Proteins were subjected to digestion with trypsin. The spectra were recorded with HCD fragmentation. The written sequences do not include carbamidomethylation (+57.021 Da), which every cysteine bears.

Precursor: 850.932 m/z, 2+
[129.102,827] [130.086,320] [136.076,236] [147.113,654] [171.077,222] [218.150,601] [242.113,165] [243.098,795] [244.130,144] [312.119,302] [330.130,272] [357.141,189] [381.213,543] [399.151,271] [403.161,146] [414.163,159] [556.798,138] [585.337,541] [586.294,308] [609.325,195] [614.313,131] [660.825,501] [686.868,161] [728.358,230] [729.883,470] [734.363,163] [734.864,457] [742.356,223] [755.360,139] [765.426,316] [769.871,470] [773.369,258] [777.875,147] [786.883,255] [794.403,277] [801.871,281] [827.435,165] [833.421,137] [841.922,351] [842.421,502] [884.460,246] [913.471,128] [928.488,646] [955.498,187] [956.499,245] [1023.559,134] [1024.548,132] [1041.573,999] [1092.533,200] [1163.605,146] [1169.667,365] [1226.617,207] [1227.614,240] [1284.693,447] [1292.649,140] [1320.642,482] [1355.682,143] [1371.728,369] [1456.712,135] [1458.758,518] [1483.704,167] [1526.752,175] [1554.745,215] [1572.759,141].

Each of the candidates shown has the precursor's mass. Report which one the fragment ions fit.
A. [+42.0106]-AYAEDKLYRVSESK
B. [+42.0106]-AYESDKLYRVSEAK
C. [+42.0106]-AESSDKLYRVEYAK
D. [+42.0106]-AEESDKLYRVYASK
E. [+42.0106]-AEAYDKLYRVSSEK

(C)
Ion matches (b and y): 5 for A, 7 for B, 24 for C, 8 for D and 7 for E.

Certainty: almost certain, 99%
What each peak is: 1041.573 = y8; 129.102 = y1-18; 243.098 = b2; 147.113 = y1; 928.488 = y7; 218.150 = y2; 381.213 = y3; 585.337 = y9^2; 1458.758 = y12; 842.421 = p-17^2; 660.825 = b11^2; 1320.642 = b11; 729.883 = y12^2; 1284.693 = y10; 1371.728 = y11; 1169.667 = y9; 841.922 = p-18^2; 130.086 = y1-17; 765.426 = y6; 312.119 = b3-18; 794.403 = y13^2; 330.130 = b3; 399.151 = b4-18; 773.369 = b7; 136.076 = imm Y; 742.356 = b12^2; 1554.745 = b13; 1092.533 = b9; 609.325 = y5; 1526.752 = a13; 1483.704 = b12; 777.875 = b13^2; 244.130 = int DK; 1292.649 = a11; 755.360 = b7-18; 1023.559 = y8-18; 1024.548 = y8-17